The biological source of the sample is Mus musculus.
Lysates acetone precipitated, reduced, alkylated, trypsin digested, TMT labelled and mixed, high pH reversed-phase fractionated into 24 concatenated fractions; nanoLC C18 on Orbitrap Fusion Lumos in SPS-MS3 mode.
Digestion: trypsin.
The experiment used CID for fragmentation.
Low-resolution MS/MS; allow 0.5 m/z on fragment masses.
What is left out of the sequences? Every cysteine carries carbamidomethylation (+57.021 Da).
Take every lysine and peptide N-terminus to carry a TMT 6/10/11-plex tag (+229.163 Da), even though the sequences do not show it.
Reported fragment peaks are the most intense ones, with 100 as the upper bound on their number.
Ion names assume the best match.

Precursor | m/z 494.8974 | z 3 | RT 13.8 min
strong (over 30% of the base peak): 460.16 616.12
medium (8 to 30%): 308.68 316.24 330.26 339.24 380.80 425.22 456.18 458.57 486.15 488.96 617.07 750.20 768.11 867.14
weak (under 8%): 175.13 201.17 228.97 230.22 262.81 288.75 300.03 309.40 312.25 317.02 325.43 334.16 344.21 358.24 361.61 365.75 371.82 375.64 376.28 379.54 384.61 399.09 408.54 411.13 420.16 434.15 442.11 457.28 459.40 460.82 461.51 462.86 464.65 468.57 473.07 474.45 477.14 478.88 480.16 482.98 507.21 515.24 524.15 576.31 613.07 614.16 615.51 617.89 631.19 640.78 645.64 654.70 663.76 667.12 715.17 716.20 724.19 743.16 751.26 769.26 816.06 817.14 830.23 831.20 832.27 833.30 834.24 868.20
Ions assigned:
m/z 399.09: y3
m/z 456.18: y4
m/z 616.12: y5
m/z 308.68: y5 2+
m/z 715.17: y6
m/z 358.24: y6 2+
m/z 408.54: y7 2+
m/z 507.21: b2
m/z 667.12: b3
m/z 768.11: b4
m/z 867.14: b5
m/z 654.70: b9 2+
m/z 750.20: b4-H2O
m/z 425.22: b5-H2O 2+
m/z 316.24: a1
m/z 457.28: y4 isotope
m/z 617.07: y5 isotope
m/z 716.20: y6 isotope
m/z 769.26: b4 isotope
m/z 868.20: b5 isotope
Possible peptides:
  NYCTVCGSHR (firm)
Molecular formula: C57[13C]4H96N19[15N]O19S2
Calculated monoisotopic mass: 1481.6707 Da
Precursor mass error: -0.2 ppm
Matched intensity: 40%
Backbone bonds with an ion: 7 of 9
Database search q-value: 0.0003
Protein: RIKEN cDNA 2700097O09 gene (2700097O09Rik, Q6PGK3)
Location: 106-115
Observed mass: 1481.670 Da
Order taken from the database: N1-Y2, S8-H9